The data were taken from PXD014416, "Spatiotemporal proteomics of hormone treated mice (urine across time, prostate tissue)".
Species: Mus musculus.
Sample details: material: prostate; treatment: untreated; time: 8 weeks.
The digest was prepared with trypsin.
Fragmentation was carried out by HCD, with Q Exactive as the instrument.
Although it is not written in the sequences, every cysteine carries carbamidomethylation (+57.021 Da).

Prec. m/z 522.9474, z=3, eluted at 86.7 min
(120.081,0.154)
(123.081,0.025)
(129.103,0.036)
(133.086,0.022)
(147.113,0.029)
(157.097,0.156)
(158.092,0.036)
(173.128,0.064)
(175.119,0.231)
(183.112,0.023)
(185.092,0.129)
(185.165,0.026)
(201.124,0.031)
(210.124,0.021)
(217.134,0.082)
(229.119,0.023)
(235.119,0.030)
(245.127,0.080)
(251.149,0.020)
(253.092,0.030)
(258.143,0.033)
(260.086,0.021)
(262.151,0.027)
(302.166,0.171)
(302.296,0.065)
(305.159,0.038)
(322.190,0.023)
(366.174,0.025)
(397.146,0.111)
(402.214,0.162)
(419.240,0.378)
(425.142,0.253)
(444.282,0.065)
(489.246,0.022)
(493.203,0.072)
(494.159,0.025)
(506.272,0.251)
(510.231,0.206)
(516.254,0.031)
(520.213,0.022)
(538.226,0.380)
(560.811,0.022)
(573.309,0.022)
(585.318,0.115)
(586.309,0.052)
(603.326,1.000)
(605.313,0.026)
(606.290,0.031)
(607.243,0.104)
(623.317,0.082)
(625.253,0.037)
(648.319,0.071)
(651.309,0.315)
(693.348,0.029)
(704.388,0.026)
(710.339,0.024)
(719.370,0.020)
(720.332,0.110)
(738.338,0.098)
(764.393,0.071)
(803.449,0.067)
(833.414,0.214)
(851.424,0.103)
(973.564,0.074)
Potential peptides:
1. GDDHILISIPSPFR 0.99
PTMs: none; Elemental formula: C71H111N19O21; Calculated mass: 1565.8202 Da; Error: +0.1 ppm; Species: Mus musculus; Residues the ladder does not order: G1-H4
Ions assigned: 120.081 immonium F; 157.097 int PS-28; 158.092 y(1)-17; 173.128 int IS-28; 175.119 y(1); 183.112 int IS-18; 185.092 int PS; 201.124 int IS; 210.124 y(3)^2+; 245.127 y(4)-17^2+; 251.149 int HI; 253.092 int DH; 260.086 a(3); 302.166 y(5)^2+; 305.159 y(2)-17; 322.190 y(2); 366.174 int DHI; 397.146 a(4); 402.214 y(3)-17; 419.240 y(3); 425.142 b(4); 489.246 y(4)-17; 506.272 y(4); 510.231 a(5); 520.213 b(5)-18; 538.226 b(5); 585.318 y(5)-18; 603.326 y(5); 623.317 a(6); 651.309 b(6); 764.393 b(7); 833.414 b(8)-18; 851.424 b(8)